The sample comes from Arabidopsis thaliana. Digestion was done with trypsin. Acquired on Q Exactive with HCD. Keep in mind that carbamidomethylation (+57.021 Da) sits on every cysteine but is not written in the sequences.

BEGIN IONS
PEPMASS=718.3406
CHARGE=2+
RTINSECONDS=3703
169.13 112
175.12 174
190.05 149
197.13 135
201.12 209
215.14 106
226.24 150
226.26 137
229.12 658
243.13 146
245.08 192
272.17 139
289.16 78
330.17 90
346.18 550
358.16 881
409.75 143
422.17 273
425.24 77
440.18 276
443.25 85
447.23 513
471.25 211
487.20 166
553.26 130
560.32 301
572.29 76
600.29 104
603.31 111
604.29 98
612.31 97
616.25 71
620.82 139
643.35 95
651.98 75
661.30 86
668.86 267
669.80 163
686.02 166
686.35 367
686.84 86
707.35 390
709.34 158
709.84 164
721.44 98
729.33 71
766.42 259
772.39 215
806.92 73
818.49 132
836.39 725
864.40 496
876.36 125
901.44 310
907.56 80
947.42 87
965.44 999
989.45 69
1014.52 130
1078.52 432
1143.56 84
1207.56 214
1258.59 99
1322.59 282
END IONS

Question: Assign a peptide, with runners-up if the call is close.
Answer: IDELEEM[Oxidation]LTGNR
Reliability: confident
Competing matches: none found

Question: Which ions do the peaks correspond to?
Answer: 175.12 = y1; 197.13 = int(LT-H2O); 201.12 = a2; 215.14 = int(LT); 229.12 = b2; 243.13 = int(EL); 245.08 = int(DE); 289.16 = y2; 330.17 = a3; 346.18 = y3; 358.16 = b3; 443.25 = a4; 447.23 = y4; 471.25 = b4; 487.20 = int(DELE); 560.32 = y5; 572.29 = y10-CH4SO++; 600.29 = b5; 604.29 = y10++; 643.35 = y6-CH4SO; 707.35 = y6; 709.34 = parent-H2O++; 709.84 = parent-H2O++ isotope; 729.33 = b6; 772.39 = y7-CH4SO; 836.39 = y7; 876.36 = b7; 901.44 = y8-CH4SO; 947.42 = y8-H2O; 965.44 = y8; 989.45 = b8; 1014.52 = y9-CH4SO; 1078.52 = y9; 1143.56 = y10-CH4SO; 1207.56 = y10; 1258.59 = y11-CH4SO; 1322.59 = y11

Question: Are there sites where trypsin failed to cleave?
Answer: There are none.